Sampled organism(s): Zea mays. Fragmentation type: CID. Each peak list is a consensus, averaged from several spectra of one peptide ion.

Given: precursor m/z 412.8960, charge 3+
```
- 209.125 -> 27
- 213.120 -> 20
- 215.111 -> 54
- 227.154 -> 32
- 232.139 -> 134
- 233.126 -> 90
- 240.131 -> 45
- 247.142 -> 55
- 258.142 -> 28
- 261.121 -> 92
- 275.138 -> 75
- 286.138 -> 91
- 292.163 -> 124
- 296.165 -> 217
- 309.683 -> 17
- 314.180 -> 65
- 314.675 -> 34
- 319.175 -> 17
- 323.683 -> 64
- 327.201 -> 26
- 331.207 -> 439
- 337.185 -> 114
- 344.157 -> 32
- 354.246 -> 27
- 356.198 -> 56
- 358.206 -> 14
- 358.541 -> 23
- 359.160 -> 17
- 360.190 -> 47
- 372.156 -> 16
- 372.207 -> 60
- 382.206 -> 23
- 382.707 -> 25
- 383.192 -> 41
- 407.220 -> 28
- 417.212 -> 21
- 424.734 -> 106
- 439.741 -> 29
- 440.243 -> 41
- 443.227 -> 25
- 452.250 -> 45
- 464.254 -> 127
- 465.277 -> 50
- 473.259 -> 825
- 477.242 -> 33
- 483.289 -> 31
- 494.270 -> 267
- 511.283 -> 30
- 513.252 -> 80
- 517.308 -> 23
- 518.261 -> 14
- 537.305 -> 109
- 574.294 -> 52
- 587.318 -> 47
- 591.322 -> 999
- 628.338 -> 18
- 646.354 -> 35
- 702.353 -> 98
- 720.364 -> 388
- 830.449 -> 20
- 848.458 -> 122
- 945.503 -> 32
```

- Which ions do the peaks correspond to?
  y2-NH3 215.111, y2 232.139, internal PY-CO 233.126, internal KE-H2O 240.131, internal KE 258.142, internal PY 261.121, b2-NH3 275.138, b2 292.163, y5²⁺ 296.165, y3-NH3 314.180, b5-H2O²⁺ 314.675, b5²⁺ 323.683, y3 331.207, internal KPK 354.246, y9³⁺ 358.541, internal PYV 360.190, b6²⁺ 372.207, prec-NH3³⁺ 407.220, internal PYVG 417.212, y7²⁺ 424.734, internal PKEP 452.250, y8-H2O²⁺ 464.254, y8²⁺ 473.259, y4-NH3 477.242, internal KPKE 483.289, y4 494.270, b4 517.308, internal KEPY 518.261, y9²⁺ 537.305, y5-NH3 574.294, y5 591.322, b5-H2O 628.338, b5 646.354, y6-H2O 702.353, y6 720.364, y7-H2O 830.449, y7 848.458, y8 945.503

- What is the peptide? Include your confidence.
  YKPKEPYVGR - 0.99